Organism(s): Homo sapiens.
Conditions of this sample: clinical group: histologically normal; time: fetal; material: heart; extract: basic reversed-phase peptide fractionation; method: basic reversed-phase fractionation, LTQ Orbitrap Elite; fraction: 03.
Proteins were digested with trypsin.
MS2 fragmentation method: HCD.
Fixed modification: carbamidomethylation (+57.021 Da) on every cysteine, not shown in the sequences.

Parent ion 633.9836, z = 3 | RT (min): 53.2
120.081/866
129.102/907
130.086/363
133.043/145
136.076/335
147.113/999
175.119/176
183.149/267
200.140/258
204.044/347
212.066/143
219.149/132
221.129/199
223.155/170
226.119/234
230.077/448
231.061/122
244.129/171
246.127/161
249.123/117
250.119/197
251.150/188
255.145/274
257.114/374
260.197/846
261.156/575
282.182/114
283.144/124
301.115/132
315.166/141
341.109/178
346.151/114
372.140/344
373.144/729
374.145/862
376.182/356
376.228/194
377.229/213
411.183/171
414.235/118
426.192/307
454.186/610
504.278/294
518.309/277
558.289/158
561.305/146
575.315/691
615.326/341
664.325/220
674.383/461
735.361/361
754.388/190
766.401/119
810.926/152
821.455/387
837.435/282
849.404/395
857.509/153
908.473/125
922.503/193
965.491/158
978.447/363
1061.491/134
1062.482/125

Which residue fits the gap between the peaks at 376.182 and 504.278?
The interval measures 128.096 and matches lysine (K), residue mass 128.095.

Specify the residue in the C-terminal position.
Lysine (K).

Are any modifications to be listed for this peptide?
Yes. Present: carbamylation on the N-terminus.

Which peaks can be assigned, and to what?
y1+	147.113
y1-H2O+	129.102
Imm-F	120.081
y5+	575.315
b3+	454.186
y2+	261.156
y6+	674.383
int(DN)	230.077
b7+	849.404
y7+	821.455
b8+	978.447
y1-NH3+	130.086
b6+	735.361
y3+	376.182
b1+	204.044
a3+	426.192
y4+	504.278
int(AK)	200.140
b5+	664.325
int(TF-CO)	221.129
y8+	922.503
int(LH)	251.150
y2-NH3+	244.129
int(LH-CO)	223.155
y5-NH3+	558.289
Imm-C(cam)	133.043
int(AKD)	315.166
b9-H2O+	1061.491
int(VAKD)	414.235
int(TF)	249.123
int(PLA)	282.182

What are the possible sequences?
{"[+43.0058]-CLHPLANETFVAKDNK": "very high"}

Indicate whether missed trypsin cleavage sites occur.
1 found, after K13.

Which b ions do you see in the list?
b1, b3, b5, b6, b7 and b8.